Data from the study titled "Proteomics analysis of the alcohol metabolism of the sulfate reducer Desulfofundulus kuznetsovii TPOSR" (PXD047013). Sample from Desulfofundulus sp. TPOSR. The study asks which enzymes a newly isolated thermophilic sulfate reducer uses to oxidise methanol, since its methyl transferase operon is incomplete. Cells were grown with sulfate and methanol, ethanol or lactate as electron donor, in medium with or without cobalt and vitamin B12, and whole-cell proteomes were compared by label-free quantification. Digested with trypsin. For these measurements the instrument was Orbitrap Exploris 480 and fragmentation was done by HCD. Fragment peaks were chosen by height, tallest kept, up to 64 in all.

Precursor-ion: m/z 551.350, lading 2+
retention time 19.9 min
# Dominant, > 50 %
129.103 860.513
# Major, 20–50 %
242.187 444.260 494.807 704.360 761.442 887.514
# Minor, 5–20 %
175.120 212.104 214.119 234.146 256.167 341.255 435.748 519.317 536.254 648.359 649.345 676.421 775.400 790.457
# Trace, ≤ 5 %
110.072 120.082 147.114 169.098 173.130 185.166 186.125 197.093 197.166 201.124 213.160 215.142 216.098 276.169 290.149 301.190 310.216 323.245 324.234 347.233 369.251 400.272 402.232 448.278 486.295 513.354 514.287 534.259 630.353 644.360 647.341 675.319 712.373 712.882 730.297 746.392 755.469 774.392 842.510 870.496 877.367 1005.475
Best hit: LKVLEATLSK (0.99)
Elemental formula: C50H92N12O15
Intensity explained: 56%
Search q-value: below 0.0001
Protein match: Protein RecA (recA, A0A1M6B8S5)
Position in protein: 21-30
Neutral mass: 1100.685 Da
Ion assignments: 147.11 y1, 234.15 y2, 347.23 y3, 448.28 y4, 519.32 y5, 648.36 y6, 761.44 y7, 860.51 y8, 494.81 y9²⁺, 242.19 b2, 341.26 b3, 755.47 b7, 129.10 y1-H2O, 630.35 y6-H2O, 842.51 y8-H2O, 486.30 y9-NH3²⁺, 323.25 b3-H2O
Likely co-fragmented peptide: AGSLAGLEETR/2 at m/z 552.29, with 175.12 y1, 216.10 b3, 276.17 y2, 647.34 y5, 704.36 y6, 775.40 y7